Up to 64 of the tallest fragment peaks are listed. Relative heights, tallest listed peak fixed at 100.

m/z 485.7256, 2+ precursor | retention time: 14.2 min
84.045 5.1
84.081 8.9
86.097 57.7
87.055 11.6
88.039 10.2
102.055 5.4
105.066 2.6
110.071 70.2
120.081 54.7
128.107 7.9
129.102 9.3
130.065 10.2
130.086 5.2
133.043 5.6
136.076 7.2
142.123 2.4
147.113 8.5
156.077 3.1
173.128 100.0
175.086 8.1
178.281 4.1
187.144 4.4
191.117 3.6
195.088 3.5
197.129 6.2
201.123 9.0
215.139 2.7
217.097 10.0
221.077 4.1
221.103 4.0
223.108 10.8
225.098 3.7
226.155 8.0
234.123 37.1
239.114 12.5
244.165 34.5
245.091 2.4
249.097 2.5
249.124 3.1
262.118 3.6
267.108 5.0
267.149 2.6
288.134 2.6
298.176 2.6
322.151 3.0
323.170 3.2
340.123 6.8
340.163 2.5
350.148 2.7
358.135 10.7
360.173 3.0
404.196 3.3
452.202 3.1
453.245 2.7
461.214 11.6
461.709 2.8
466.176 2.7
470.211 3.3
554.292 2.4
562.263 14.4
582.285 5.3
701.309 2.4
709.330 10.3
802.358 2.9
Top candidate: NFFTGC[Carbamidomethyl]PK
Estimated confidence: 99%
Modified residues: carbamidomethylation on C6 | Precursor mass error: -1.2 ppm | Cleavages seen: 6 of 7 | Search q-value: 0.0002 | Protein: T-complex protein 1 subunit eta (CCT7, Q99832) | Taxon: Homo sapiens | Termini: one end was not made by the enzyme
Peaks accounted for: immonium K-NH3 (84.08); a1 (87.06); immonium F (120.08); y1-H2O (129.10); y1-NH3 (130.09); immonium C(cam) (133.04); y1 (147.11); y2-H2O (226.16); a2 (234.12); y2 (244.17); b2-NH3 (245.09); b2 (262.12); y3 (404.20); y4 (461.21); FTGC[Carbamidomethyl] internal (466.18); y5 (562.26); y6 (709.33)

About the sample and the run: The sample under study is from Homo sapiens. Conditioned media from leader and follower cultures; label-free LC-MS/MS proteomics on Orbitrap Fusion Lumos, searched against human UniProtKB/Swiss-Prot. Recorded for this sample: material: conditioned medium; strain: follower subpopulation. The proteins were cleaved with trypsin. Instrument: Thermo Orbitrap Fusion Lumos Tribrid, HCD.